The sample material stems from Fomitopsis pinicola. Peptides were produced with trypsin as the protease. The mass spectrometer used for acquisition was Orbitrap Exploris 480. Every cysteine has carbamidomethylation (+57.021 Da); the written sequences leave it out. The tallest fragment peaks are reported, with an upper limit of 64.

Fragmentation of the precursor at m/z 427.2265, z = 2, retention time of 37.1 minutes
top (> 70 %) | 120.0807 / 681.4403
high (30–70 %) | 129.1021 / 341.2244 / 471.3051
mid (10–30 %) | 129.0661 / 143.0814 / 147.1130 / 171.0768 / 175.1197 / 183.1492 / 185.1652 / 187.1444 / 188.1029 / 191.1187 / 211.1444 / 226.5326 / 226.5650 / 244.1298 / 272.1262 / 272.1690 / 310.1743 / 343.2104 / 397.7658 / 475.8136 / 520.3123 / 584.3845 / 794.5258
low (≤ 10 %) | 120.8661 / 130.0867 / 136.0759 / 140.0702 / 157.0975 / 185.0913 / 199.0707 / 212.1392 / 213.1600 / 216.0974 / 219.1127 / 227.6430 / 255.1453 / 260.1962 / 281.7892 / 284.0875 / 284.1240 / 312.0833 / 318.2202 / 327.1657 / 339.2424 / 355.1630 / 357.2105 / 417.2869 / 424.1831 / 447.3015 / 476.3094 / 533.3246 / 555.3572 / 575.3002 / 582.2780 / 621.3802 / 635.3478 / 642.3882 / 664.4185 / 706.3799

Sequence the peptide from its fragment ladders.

Since the precursor at m/z 427.2265 has charge 2+, its neutral mass is 852.438 Da.

The y series goes from the C-terminus, and its starting value is water plus a proton (19.018):
y1 147.1130: +128.0952 = K
y2 310.1743: +163.0613 = Y
y4 520.3123: +210.1380 = perhaps L/I + P (order unknown)
y5 635.3478: +115.0355 = D
y6 706.3799: +71.0321 = A
Gap between the last y ion and the whole peptide (MH+): 147.07 = F

Together the steps give FAD[210.1380]YK, with each open stretch written as its mass.

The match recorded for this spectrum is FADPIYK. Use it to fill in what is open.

PI accounts for the 210.1380 gap (calc. 210.137).
Total: 852.438 Da calculated, 852.438 Da from the precursor.

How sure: 95%
Marked peaks:
F immonium: 120.0807
y1-H2O: 129.1021
y1-NH3: 130.0867
Y immonium: 136.0759
y1: 147.1130
a2: 191.1187
b2: 219.1127
int ADP: 284.1240
y2: 310.1743
y4: 520.3123
y5: 635.3478
y6: 706.3799